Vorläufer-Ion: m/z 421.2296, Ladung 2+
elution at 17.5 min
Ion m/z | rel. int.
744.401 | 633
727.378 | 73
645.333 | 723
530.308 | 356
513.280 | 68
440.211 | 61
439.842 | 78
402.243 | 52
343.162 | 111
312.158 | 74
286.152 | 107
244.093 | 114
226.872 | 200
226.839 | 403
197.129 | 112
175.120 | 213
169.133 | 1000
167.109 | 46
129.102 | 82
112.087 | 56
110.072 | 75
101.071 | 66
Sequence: PVDQVQR
Confidence: 0.99
Modified residues: none; Formula: C35H60N12O12; Matched intensity: 81%; Protein's organism: Equus caballus; Peptide ends: one end was not made by the enzyme; Order not shown by the fragments: V5-Q6
Labelled peaks: immonium Q = 101.071; immonium R-NH3 = 112.087; a(2) = 169.133; y(1) = 175.120; b(2) = 197.129; int DQ = 244.093; y(2)-NH3 = 286.152; b(3) = 312.158; int VDQ = 343.162; y(3) = 402.243; b(4) = 440.211; y(4)-NH3 = 513.280; y(4) = 530.308; y(5) = 645.333; y(6)-NH3 = 727.378; y(6) = 744.401

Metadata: Derived from Equus caballus. Experimental condition: health: non-pregnant; time: day 14 post-ovulation. Peptides were produced with trypsin as the protease. Fragment ions were generated by HCD.